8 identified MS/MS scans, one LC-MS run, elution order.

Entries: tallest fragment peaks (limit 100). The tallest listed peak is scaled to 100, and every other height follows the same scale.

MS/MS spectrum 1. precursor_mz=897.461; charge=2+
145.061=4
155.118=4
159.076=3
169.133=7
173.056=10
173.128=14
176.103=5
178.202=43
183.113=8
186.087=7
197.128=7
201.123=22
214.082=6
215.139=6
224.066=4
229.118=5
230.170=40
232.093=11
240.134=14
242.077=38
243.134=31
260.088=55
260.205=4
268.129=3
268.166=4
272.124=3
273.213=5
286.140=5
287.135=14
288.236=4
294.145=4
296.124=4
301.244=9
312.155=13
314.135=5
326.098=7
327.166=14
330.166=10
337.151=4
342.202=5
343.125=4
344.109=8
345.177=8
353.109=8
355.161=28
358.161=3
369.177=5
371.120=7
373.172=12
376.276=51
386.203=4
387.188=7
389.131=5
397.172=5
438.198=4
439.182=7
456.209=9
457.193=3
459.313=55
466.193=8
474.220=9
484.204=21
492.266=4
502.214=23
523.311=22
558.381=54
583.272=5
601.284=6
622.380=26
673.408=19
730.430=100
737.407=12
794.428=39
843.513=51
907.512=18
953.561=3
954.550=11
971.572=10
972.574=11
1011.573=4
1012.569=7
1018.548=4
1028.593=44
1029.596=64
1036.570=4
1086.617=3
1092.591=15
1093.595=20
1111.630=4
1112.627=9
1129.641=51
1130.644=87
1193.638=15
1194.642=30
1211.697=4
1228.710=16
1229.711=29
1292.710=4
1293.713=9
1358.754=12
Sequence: DGSLEVTGQLGDVM[Oxidation]K[TMT6plex]
Probability: 99%
Modifications: oxidation on M14 and a TMT 6/10/11-plex tag on K15
Calculated monoisotopic mass: 1792.9080 Da
Source protein: Lon protease homolog, mitochondrial (Lonp1, Q8CGK3)
Order taken from the database: D1-G2, G8-Q9
Annotated peaks:
ion	m/z
y5-CH4SO	730.430
y2-CH4SO	459.313
b3	260.088
y3-CH4SO	558.381
y1	376.276
y6-CH4SO	843.513
y9-CH4SO	1129.641
y8-CH4SO	1028.593
cleaved tag	230.170
y5	794.428
b3-H2O	242.077
b4-H2O	355.161
y3	622.380
b5	502.214
y2	523.311
b5-H2O	484.204
y8 M+1	1093.595
y4-CH4SO	673.408
y6	907.512
y10-CH4SO	1228.710
y8	1092.591
y9	1193.638
int(TGQ)	287.135
int(SLE-H2O)	312.155
b4	373.172
y4	737.407
y7-CH4SO M+1	972.574
a3	232.093
y7-CH4SO	971.572
b2	173.056
int(SLE)	330.166
a5	474.220
a4	345.177
int(GSLE)	387.188
b6	601.284
int(LEV)	342.202
b6-H2O	583.272
int(LGD)	286.140
int(VTGQ)	386.203
a2	145.061
y10	1292.710
y7-NH3	1018.548
int(GDV)	272.124

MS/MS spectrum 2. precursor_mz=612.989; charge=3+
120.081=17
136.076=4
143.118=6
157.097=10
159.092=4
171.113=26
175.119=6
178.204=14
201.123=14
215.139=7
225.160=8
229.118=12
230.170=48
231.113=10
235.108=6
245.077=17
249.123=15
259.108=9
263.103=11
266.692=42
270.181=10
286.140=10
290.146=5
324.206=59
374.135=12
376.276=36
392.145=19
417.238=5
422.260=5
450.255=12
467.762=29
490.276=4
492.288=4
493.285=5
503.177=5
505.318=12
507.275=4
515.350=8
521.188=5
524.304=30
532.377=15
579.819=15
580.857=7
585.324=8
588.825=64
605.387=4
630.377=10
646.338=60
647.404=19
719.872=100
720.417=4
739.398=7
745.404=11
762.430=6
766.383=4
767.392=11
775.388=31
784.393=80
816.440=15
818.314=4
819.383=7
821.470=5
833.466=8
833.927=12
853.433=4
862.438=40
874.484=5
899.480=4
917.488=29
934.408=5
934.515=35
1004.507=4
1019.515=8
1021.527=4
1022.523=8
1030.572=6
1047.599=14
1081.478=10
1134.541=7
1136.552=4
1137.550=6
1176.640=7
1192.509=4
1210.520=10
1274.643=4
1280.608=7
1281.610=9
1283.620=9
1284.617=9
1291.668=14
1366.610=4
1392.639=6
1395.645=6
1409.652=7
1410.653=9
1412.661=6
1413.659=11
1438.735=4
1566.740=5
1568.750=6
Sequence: LGVEFDEITADDRK[TMT6plex]
Probability: 99%
Modifications: a TMT 6/10/11-plex tag on K14
Calculated monoisotopic mass: 1835.9468 Da
Source protein: Fatty acid-binding protein, adipocyte (Fabp4, P04117)
Order taken from the database: none
Annotated peaks:
ion	m/z
y10++	719.872
y11++	784.393
y8++	588.825
y9++	646.338
y3++	324.206
cleaved tag	230.170
y2++	266.692
y13++	862.438
y1	376.276
y6	934.515
y11-H2O++	775.388
y7++	524.304
y6-NH3	917.488
y6++	467.762
b2	171.113
int(EFD)	392.145
y3	647.404
immonium F	120.081
int(DE)	245.077
y5-NH3	816.440
y8-H2O++	579.819
y2	532.377
y9	1291.668
y7	1047.599
int(VE-CO)	201.123
y12++	833.927
int(VE)	229.118
int(EFD-H2O)	374.135
y4-NH3	745.404
int(FD)	263.103
y3-NH3	630.377
int(GVE)	286.140
int(GV)	157.097
b3	270.181
y2-NH3	515.350
y5	833.466
y8	1176.640
int(IT)	215.139
a2	143.118
y7-NH3	1030.572
int(FD-CO)	235.108
y4	762.430
y5++	417.238
int(EFDE)	521.188
y10	1438.735
y9-NH3	1274.643
y13-H2O++	853.433

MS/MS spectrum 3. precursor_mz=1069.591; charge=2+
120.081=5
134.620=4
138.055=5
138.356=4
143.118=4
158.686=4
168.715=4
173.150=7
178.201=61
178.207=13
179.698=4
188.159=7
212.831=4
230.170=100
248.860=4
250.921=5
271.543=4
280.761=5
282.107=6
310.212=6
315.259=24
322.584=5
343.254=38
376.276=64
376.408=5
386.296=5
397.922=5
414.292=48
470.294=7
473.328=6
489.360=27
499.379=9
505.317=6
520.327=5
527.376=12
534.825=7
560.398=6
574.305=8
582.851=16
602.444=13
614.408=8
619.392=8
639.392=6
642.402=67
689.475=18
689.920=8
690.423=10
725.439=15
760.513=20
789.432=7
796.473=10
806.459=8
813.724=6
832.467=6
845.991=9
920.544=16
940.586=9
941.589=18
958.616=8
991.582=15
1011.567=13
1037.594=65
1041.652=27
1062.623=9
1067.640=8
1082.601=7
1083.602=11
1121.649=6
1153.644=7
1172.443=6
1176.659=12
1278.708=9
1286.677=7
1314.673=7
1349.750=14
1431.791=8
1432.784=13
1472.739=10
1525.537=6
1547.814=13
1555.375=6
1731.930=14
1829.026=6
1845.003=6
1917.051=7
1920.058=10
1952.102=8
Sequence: [TMT6plex]-LALDM[Oxidation]ATNAAC[Carbamidomethyl]ASLLK[TMT6plex] as its M+1 isotope
Probability: 98%
Modifications: a TMT 6/10/11-plex tag on the N-terminus, oxidation on M5, carbamidomethylation on C11 and a TMT 6/10/11-plex tag on K16
Calculated monoisotopic mass: 2136.1688 Da
Source protein: Osteoclast-stimulating factor 1 (Ostf1, Q62422)
Order taken from the database: A6-T7
Annotated peaks:
ion	m/z
cleaved tag	230.170
b4	642.402
y1	376.276
b2	414.292
b1	343.254
y2	489.360
a1	315.259
y5	760.513
y4	689.475
y6	920.544
y7	991.582
b5-CH4SO	725.439
y12-CH4SO M+1	1432.784
b8-CH4SO	1011.567
y3	602.444
b3	527.376
y9	1176.659
b9-CH4SO M+1	1083.602
b6-CH4SO	796.473
y8	1062.623
a3	499.379
y12-CH4SO	1431.791
a4	614.408
b9-CH4SO	1082.601
b10-CH4SO	1153.644
b5	789.432
a2	386.296

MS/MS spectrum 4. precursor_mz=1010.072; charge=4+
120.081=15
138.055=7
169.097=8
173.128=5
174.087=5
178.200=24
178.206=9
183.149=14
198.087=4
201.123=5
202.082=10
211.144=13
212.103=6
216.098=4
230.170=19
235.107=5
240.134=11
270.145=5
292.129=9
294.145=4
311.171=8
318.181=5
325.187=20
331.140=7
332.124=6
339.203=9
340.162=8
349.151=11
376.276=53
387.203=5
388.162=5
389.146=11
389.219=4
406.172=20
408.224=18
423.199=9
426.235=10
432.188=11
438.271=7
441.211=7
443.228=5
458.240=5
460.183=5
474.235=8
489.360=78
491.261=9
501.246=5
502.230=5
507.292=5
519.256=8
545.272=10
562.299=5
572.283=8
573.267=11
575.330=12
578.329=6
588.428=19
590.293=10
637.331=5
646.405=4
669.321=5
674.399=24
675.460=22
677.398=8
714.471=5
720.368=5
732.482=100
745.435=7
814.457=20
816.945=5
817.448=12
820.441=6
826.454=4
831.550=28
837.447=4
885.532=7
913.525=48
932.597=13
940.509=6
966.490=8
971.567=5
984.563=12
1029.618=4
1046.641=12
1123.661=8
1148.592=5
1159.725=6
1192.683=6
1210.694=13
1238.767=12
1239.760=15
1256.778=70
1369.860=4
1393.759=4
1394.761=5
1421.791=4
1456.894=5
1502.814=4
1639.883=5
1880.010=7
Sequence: NSFGLAPAAPLQVHVPLSPNQTVEISLPLNTVGSVLK[TMT6plex]
Probability: 99%
Modifications: a TMT 6/10/11-plex tag on K37
Calculated monoisotopic mass: 4036.2564 Da
Source protein: AP-1 complex subunit beta-1 (Ap1b1, O35643)
Order taken from the database: N1-S2, P7-V15, P16-I25
Annotated peaks:
ion	m/z
y5	732.482
y2	489.360
y10	1256.778
y1	376.276
y6	831.550
int(PLQVHV)	674.399
y4	675.460
b4	406.172
int(PLN)	325.187
cleaved tag	230.170
y3	588.428
immonium F	120.081
y10-NH3	1239.760
int(PL-CO)	183.149
int(PL)	211.144
y7	932.597
y21-H2O++	1210.694
y8	1046.641
int(PLQVH)	575.330
y10-H2O	1238.767
b4-NH3	389.146
int(APA)	240.134
b3	349.151
b6-NH3	573.267
b2	202.082
int(PLNT)	426.235
b6	590.293
a5	491.261
int(PLQ)	339.203
int(SFG)	292.129
b5	519.256
int(AP)	169.097
int(PNQ)	340.162
b6-H2O	572.283
int(APAA)	311.171
int(PLQV)	438.271
b3-H2O	331.140
b19-NH3	1880.010
int(PNQT)	441.211
int(PN)	212.103
y9	1159.725
b19-NH3++	940.509
b3-NH3	332.124
int(PAAPLQ)	578.329
b5-H2O	501.246
int(FGL)	318.181
y12	1456.894
a2	174.087
int(LS-CO)	173.128
b5-NH3	502.230
a6	562.299
y5-H2O	714.471
b4-H2O	388.162
int(SF)	235.107
int(LS)	201.123
int(NQTV)	443.228
int(PNQTVE)	669.321
int(PLSPNQ)	637.331
int(NT)	216.098
int(NT-H2O)	198.087
b15	1502.814
int(FGLA)	389.219
y8-NH3	1029.618
y11	1369.860

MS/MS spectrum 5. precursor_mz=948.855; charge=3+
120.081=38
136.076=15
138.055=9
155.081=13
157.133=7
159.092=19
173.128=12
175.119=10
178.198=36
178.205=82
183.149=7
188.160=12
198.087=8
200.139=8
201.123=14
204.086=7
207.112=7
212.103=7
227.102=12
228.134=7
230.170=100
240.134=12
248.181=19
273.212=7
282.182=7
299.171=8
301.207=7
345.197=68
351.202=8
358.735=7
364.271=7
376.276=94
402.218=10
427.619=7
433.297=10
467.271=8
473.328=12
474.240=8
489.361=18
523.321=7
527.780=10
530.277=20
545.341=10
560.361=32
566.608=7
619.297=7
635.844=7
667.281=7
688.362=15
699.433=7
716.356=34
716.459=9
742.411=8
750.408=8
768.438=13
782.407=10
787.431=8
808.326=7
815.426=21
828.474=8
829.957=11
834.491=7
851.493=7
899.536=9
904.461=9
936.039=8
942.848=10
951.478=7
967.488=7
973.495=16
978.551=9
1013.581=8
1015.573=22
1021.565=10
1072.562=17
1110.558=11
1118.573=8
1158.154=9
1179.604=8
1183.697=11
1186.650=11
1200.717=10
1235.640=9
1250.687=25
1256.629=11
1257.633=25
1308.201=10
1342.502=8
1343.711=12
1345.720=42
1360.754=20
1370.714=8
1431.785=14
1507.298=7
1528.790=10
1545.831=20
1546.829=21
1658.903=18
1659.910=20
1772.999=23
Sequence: [TMT6plex]-N[Deamidated]GQWVGTVLLNAC[Carbamidomethyl]EIIERPSK[TMT6plex] as its M+1 isotope
Probability: 85%
Also possible: something unlisted 15%
Modifications: a TMT 6/10/11-plex tag on the N-terminus, deamidation on N1, carbamidomethylation on C13 and a TMT 6/10/11-plex tag on K21
Calculated monoisotopic mass: 2842.5417 Da
Source protein: Oxysterol-binding protein-related protein 8 (Osbpl8, B9EJ86)
Order taken from the database: G6-T7, E14-E17, P19-S20
Annotated peaks:
ion	m/z
cleaved tag	230.170
y1	376.276
b1	345.197
b4	716.356
y3	560.361
y11 M+1	1546.829
b5	815.426
y11	1545.831
b3	530.277
y9	1360.754
y12 M+1	1659.910
immonium W	159.092
y12	1658.903
b8	1072.562
b7	973.495
a4	688.362
y10	1431.785
y9-NH3	1343.711
y8-NH3	1183.697
y12++	829.957
precursor-NH3+++	942.848
y11-NH3	1528.790
b2	402.218
y8	1200.717
y4	716.459
y14++	936.039
y5-NH3	828.474
a5	787.431
int(LNA)	299.171
y4++	358.735
y4-NH3	699.433

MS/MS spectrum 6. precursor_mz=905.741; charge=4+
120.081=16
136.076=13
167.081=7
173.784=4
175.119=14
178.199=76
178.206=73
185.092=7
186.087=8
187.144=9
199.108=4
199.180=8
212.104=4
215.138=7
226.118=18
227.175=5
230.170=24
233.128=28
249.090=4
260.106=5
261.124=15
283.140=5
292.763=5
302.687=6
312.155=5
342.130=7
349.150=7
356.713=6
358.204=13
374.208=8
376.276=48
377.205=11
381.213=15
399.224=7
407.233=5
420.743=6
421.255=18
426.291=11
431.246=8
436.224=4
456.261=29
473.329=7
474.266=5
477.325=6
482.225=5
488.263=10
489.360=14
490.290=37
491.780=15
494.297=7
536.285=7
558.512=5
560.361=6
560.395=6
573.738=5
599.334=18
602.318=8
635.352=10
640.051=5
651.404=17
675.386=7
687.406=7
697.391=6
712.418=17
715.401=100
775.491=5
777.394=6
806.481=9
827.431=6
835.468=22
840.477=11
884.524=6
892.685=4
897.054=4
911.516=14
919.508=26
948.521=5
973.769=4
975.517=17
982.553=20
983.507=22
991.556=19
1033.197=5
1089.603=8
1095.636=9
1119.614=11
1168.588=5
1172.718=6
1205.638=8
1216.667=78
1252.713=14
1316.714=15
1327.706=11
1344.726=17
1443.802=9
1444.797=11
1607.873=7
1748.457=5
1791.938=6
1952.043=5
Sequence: [TMT6plex]-M[Oxidation]LPQPYLLDPSITLGQYVQPQGVTVVDFVR as its M+1 isotope
Probability: 98%
Modifications: a TMT 6/10/11-plex tag on the N-terminus and oxidation on M1
Calculated monoisotopic mass: 3617.9370 Da
Source protein: Elongation factor Ts, mitochondrial (Tsfm, Q9CZR8)
Order taken from the database: P3-Q4, P5-Y6, L7-D9, P10-L14, G15-Y17, G22-V23, T24-V25, F28-V29
Annotated peaks:
ion	m/z
b4	715.401
y11	1216.667
b2	490.290
cleaved tag	230.170
y7	835.468
y9	991.556
y3	421.255
b4-CH4SO	651.404
y12	1344.726
b6	975.517
immonium F	120.081
b9	1316.714
b9-CH4SO	1252.713
y1	175.119
b6-CH4SO	911.516
immonium Y	136.076
b1	377.205
y13 M+1	1444.797
y12-NH3	1327.706
b2-CH4SO	426.291
y10	1119.614
y5	635.352
y13	1443.802
int(PYLLD)	602.318
int(PYL)	374.208
int(PSIT)	399.224
a4	687.406
int(GQY)	349.150
y4	536.285
y16	1791.938
b4-H2O	697.391
int(PQG)	283.140

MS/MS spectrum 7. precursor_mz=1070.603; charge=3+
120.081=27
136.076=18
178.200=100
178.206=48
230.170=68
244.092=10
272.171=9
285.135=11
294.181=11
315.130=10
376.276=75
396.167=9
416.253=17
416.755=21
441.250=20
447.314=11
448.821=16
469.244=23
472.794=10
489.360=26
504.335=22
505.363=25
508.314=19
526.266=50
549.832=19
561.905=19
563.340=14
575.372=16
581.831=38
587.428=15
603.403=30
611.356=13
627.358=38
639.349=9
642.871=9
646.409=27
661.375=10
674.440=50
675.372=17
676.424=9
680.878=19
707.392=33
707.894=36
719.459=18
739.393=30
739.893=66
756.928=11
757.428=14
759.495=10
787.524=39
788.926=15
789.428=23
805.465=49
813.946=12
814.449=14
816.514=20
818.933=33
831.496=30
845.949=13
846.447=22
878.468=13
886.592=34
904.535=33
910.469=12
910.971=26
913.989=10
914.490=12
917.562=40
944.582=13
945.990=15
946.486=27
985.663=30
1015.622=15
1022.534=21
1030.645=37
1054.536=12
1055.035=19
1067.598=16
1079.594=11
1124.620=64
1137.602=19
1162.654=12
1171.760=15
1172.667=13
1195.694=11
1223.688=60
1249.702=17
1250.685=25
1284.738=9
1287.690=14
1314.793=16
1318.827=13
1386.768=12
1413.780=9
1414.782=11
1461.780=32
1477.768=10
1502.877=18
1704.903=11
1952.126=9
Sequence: [TMT6plex]-K[TMT6plex]EDIAM[Oxidation]WEVNEAFSVVVLANIK[TMT6plex] as its M+1 isotope
Probability: 99%
Modifications: a TMT 6/10/11-plex tag on the N-terminus, a TMT 6/10/11-plex tag on K1, oxidation on M6 and a TMT 6/10/11-plex tag on K22
Calculated monoisotopic mass: 3207.7822 Da
Source protein: Acetyl-CoA acetyltransferase, mitochondrial (Acat1, Q8QZT1)
Order taken from the database: E2-D3, W7-E8, S14-V15
Annotated peaks:
ion	m/z
y1	376.276
cleaved tag	230.170
b8++ M+1	739.893
y4	674.440
y5	787.524
b6++	581.831
y6	886.592
y3	603.403
b3	831.496
b8++	739.393
y7	985.663
immonium F	120.081
b12++ M+1	946.486
y2	489.360
b11++ M+1	910.971
b9++ M+1	789.428
b10++ M+1	846.447
b3++ M+1	416.755
b5++	508.314
b3++	416.253
b9++	788.926
y9	1171.760
b5	1015.622
b12++	945.990
b1	587.428
b4	944.582
y10	1318.827
b10++	845.949
b11++	910.469
b6	1162.654
b8-CH4SO M+1	1414.782
b4++	472.794
int(NEA)	315.130
b8	1477.768
b8-CH4SO	1413.780
b7-CH4SO	1284.738

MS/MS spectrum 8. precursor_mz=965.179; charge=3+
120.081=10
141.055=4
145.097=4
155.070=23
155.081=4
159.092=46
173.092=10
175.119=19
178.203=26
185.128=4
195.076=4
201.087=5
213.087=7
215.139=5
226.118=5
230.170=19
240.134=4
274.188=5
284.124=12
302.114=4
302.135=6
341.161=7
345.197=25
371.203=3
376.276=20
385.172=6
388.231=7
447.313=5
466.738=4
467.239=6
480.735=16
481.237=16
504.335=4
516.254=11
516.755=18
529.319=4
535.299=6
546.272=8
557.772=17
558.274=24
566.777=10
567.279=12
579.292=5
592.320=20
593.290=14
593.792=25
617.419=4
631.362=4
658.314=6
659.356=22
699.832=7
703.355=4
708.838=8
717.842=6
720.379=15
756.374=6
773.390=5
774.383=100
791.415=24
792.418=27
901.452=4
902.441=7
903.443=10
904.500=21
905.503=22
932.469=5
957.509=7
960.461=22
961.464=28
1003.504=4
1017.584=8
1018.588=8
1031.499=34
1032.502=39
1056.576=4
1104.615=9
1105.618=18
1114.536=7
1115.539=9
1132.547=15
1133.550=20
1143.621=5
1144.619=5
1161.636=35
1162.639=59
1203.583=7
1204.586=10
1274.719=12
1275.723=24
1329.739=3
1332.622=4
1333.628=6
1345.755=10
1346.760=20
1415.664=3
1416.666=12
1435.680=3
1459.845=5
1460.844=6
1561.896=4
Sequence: [TMT6plex]-N[Deamidated]GSGLDWATAETLALGSLLAQGFNVR as its M+2 isotope
Probability: 90%
Modifications: a TMT 6/10/11-plex tag on the N-terminus and deamidation on N1
Calculated monoisotopic mass: 2890.5028 Da
Source protein: 2-oxoadipate dehydrogenase complex component E1 (Dhtkd1, A2ATU0)
Order taken from the database: G2-G4, T12-L13
Annotated peaks:
ion	m/z
b6	774.383
y11 M+1	1162.639
immonium W	159.092
b8 M+1	1032.502
y11	1161.636
b8	1031.499
b7 M+1	961.464
y7 M+1	792.418
b1	345.197
y7	791.415
y12 M+1	1275.723
y8 M+1	905.503
b5	659.356
b7	960.461
y8	904.500
y13 M+1	1346.760
b9 M+1	1133.550
y5	592.320
cleaved tag	230.170
y1	175.119
y10 M+1	1105.618
y6	720.379
b9	1132.547
b12-H2O M+1	1416.666
y12	1274.719
int(TAE-H2O)	284.124
int(AT)	173.092
b10 M+1	1204.586
y13	1345.755
immonium F	120.081
y10	1104.615
b9-H2O M+1	1115.539
y9 M+1	1018.588
b4	546.272
y9	1017.584
b9-H2O	1114.536
y3	388.231
b10	1203.583
int(TAE)	302.135
b11 M+1	1333.628
y4	535.299
b6-H2O	756.374
int(AE)	201.087
a7	932.469
y11-NH3	1144.619
y11-H2O	1143.621
y2	274.188
int(TL)	215.139
a5	631.362
a8	1003.504
int(AT-CO)	145.097
int(AT-H2O)	155.081
y6-NH3	703.355
b11	1332.622
int(DW)	302.114
int(LA)	185.128
y3-NH3	371.203
b12-H2O	1415.664

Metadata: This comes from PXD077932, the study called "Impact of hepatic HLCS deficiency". Species: Mus musculus. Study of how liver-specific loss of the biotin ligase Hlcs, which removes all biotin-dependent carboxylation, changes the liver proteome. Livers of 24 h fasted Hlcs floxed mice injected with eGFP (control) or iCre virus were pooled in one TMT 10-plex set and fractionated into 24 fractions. Conditions of this sample: run type: fraction series; material: liver; genotype: Hlcs floxed; time: 24 h fasted; tmt mix: eGFP-injected control and iCre-injected Hlcs liver knockout; fraction: 11. The protease here was trypsin. Tandem mass spectra were obtained on Orbitrap Fusion Lumos by means of HCD fragmentation.